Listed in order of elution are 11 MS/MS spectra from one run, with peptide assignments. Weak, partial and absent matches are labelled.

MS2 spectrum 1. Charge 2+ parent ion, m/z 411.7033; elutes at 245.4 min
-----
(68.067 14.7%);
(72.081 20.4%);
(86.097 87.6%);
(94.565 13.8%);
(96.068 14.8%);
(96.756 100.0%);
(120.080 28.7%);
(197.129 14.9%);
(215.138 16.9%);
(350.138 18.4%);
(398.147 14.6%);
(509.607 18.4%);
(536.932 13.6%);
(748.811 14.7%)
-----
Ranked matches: unidentified
Measured neutral mass: 821.392 Da

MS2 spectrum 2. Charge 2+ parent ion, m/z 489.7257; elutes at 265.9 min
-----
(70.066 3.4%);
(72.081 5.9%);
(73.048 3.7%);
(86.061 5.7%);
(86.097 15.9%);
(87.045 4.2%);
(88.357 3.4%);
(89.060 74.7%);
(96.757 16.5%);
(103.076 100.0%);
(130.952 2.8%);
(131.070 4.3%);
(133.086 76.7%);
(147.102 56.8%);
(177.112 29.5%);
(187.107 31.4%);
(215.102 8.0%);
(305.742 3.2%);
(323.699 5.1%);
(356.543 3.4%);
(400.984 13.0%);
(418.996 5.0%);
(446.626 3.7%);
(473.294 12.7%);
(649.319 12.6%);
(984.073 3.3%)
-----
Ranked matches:
  DVDPEEFK, 0.40
Measured neutral mass: 977.437 Da
Fragment matches: 70.07: P immonium, 72.08: V immonium, 187.11: a2, 215.10: b2, 649.32: y5

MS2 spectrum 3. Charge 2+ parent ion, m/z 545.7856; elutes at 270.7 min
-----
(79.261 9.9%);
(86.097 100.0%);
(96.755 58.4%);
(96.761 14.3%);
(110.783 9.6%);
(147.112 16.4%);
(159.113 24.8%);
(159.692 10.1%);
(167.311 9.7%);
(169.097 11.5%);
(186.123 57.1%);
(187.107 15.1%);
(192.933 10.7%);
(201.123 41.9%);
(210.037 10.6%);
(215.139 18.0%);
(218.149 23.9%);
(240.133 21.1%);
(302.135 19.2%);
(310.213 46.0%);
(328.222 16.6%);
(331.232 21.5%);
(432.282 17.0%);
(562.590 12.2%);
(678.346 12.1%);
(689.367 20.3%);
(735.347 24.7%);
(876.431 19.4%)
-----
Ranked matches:
  ITDTAEELAK, 0.70
Measured neutral mass: 1089.557 Da
Fragment matches: 86.10: L/I immonium, 147.11: y1, 201.12: y2-NH3, 215.14: b2, 218.15: y2, 302.14: internal TAE, 331.23: y3, 876.43: y8

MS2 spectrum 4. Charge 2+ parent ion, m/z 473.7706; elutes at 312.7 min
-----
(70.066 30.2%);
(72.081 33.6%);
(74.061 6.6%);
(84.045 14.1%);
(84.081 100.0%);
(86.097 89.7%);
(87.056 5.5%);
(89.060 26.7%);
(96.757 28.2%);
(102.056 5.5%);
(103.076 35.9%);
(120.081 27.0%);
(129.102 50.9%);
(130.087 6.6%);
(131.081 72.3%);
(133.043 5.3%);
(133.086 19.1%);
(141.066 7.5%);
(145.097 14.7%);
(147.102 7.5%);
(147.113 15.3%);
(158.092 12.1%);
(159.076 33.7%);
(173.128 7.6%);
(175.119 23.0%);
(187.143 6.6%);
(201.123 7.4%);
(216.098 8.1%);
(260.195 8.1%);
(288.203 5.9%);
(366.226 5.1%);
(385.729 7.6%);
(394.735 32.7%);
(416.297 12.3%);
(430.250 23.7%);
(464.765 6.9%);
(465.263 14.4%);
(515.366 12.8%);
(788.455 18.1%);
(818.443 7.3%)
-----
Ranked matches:
  SAGSEVKLR, 0.95
Precursor error: +2.4 ppm | Measured neutral mass: 945.527 Da
Fragment matches: 72.08: V immonium, 84.05: E-H2O immonium, 84.08: K-NH3 immonium, 86.10: L/I immonium, 102.06: E immonium, 131.08: a2, 141.07: b2-H2O, 158.09: y1-NH3, 159.08: b2, 175.12: y1, 216.10: b3, 288.20: y2, 366.23: y6++, 385.73: y7-H2O++, 394.74: y7++, 416.30: y3, 430.25: y8++, 464.77: parent-H2O++, 515.37: y4, 788.46: y7

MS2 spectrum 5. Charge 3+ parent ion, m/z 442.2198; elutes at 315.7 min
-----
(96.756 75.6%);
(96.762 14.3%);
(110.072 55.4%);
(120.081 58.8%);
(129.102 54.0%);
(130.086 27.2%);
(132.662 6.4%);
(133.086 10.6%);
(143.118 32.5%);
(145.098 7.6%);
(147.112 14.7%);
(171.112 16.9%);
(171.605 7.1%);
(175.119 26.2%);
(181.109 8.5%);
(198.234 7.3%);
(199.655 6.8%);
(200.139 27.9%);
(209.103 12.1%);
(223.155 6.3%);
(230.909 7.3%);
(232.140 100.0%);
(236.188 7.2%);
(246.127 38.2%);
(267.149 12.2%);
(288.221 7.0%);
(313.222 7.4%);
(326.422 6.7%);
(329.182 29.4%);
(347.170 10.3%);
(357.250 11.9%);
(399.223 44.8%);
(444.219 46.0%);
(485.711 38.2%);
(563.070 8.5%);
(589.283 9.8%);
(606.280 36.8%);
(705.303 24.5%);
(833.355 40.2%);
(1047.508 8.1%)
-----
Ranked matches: not identified
Measured neutral mass: 1323.638 Da

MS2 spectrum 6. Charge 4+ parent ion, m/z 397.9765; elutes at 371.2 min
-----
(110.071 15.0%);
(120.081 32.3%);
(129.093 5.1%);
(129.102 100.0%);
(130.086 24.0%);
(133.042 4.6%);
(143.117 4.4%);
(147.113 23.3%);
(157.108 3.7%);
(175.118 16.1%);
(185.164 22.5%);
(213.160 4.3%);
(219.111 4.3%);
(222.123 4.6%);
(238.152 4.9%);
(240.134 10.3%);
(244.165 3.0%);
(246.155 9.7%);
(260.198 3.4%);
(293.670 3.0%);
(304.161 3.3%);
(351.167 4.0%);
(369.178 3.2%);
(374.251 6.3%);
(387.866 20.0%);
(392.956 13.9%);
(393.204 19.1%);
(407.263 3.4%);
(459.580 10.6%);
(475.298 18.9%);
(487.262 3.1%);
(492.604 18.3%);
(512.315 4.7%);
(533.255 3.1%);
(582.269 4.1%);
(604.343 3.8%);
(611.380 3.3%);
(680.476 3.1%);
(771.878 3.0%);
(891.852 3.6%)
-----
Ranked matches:
  IVLRLEC(+57.02)TETKAR, 0.95
Precursor error: +0.1 ppm | Measured neutral mass: 1587.877 Da
Fragment matches: 133.04: C(cam) immonium, 157.11: y1-H2O, 175.12: y1, 185.16: a2, 213.16: b2, 238.15: y4++, 246.16: y2, 293.67: y5-H2O++, 374.25: y3, 459.58: y11+++, 475.30: y4, 492.60: y12+++, 512.32: internal LRLE, 604.34: y5

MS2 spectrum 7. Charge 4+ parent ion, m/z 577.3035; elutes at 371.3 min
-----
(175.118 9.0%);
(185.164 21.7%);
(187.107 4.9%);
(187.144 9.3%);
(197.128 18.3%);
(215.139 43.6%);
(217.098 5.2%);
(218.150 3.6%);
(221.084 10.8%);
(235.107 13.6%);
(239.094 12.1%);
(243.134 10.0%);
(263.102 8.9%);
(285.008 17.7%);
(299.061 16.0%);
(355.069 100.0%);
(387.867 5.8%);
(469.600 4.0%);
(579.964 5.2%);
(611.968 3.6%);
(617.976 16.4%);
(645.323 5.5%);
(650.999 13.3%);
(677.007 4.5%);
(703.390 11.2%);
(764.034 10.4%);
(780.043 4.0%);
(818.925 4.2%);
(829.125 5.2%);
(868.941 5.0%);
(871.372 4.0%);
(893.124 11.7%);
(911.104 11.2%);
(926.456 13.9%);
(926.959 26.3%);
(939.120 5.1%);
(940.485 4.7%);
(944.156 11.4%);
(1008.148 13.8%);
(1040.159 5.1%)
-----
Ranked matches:
  EILVDTDDGIRKGTTMETLAK, 0.70
Measured neutral mass: 2305.185 Da
Fragment matches: 215.14: a2, 218.15: y2, 243.13: b2, 617.98: y17+++, 651.00: y18+++, 703.39: y13++, 868.94: y16++, 926.46: y17++, 926.96: y17++ 13C

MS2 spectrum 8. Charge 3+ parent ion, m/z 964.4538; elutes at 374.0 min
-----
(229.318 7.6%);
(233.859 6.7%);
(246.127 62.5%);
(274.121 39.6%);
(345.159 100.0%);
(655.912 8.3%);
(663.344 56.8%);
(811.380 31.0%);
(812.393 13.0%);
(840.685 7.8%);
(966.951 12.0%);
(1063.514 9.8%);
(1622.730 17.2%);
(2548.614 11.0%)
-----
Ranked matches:
  C(+57.02)LALATVDDPVDPKDM(+15.99)NLEDPANFSK, 0.60
Measured neutral mass: 2890.340 Da
Fragment matches: 246.13: a2, 274.12: b2, 345.16: b3, 663.34: y6, 811.38: y14++, 966.95: y17++

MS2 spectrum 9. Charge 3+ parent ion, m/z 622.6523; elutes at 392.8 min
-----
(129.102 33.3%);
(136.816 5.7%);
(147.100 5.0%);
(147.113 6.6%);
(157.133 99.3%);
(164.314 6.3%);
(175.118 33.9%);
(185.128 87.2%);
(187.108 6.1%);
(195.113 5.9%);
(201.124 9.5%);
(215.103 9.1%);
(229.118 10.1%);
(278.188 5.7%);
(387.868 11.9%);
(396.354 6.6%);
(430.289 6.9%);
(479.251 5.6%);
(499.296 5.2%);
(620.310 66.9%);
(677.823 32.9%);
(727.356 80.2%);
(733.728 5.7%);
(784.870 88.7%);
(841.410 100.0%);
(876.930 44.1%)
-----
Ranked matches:
  LALDVDFQEFEERVR, 0.99
Precursor error: +1.7 ppm | Measured neutral mass: 1864.935 Da
Fragment matches: 157.13: a2, 175.12: y1, 185.13: b2, 187.11: internal DV-CO, 201.12: internal LD-CO, 215.10: internal DV, 229.12: internal LD, 430.29: y3, 620.31: y9++, 677.82: y10++, 727.36: y11++, 784.87: y12++, 841.41: y13++, 876.93: y14++

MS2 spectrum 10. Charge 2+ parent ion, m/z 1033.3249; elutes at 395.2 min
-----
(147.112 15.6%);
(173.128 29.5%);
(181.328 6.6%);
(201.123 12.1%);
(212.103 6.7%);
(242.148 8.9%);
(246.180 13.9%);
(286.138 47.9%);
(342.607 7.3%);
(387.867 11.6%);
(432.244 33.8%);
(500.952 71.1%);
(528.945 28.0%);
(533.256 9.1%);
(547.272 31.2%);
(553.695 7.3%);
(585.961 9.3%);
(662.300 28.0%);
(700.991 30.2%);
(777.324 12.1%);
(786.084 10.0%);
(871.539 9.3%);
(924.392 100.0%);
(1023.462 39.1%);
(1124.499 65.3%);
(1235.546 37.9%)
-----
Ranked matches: unassigned
Measured neutral mass: 2064.635 Da

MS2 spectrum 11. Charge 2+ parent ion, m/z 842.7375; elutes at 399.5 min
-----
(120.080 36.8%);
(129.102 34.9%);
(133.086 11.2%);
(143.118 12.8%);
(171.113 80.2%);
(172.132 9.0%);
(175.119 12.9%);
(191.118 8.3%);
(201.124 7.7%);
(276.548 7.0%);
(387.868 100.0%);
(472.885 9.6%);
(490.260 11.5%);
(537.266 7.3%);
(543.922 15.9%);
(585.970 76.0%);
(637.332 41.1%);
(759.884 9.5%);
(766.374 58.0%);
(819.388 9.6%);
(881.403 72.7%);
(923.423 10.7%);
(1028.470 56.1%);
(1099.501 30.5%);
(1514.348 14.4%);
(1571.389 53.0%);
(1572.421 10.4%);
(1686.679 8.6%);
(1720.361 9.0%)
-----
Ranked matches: no confident match
Measured neutral mass: 1683.460 Da

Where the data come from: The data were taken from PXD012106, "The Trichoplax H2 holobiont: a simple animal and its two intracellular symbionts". Species sampled: Trichoplax sp. H2. Metaproteomics of whole Trichoplax H2 animals hosting two intracellular bacterial symbionts. Pooled samples of 10 or 30 individuals were analysed to characterise symbiont physiology. No experimental contrast between conditions is designed. Digestion enzyme: trypsin. The spectra come from Q Exactive, and fragmentation was by HCD.